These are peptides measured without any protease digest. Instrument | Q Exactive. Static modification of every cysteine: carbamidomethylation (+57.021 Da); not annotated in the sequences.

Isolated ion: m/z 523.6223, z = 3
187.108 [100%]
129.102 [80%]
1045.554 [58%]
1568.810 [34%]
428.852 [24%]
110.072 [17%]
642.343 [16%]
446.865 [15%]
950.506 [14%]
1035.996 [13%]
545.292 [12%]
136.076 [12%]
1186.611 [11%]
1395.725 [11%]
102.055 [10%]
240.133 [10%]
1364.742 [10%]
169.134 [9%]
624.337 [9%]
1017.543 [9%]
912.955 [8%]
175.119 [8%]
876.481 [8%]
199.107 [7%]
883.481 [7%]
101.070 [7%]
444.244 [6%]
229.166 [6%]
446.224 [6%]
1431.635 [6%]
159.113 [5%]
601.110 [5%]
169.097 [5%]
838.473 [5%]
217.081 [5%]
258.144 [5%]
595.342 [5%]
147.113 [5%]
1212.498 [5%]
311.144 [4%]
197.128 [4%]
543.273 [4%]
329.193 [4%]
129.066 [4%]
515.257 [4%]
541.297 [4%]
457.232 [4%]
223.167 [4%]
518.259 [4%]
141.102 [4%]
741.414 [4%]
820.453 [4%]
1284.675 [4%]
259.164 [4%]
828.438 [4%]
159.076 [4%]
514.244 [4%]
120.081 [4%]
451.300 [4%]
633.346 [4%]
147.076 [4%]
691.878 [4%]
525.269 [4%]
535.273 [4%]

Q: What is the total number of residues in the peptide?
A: Length: 15 residues.

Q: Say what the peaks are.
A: b2 187.108 | b6 642.343 | b5 545.292 | imm. E 102.055 | b13-H2O 1364.742 | b6-H2O 624.337 | b4 444.244 | internal SEKT 446.224 | a2 159.113 | b2-H2O 169.097 | y6-NH3 595.342 | internal PVSEK 541.297 | b7 741.414 | b8 828.438 | b12-H2O++ 633.346 | b13++ 691.878

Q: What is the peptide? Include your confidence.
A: VSEKTPVSEKTPVPA
Confidence: 99%

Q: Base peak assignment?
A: The identity of the m/z 187.108 peak is b2: the first 2 residues (VS), charge 1+.

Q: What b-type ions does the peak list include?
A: b2, b4, b5, b6, b7, b8 and b13.

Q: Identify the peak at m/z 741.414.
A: m/z 741.414 represents b7, namely the first 7 residues (VSEKTPV), charge 1+.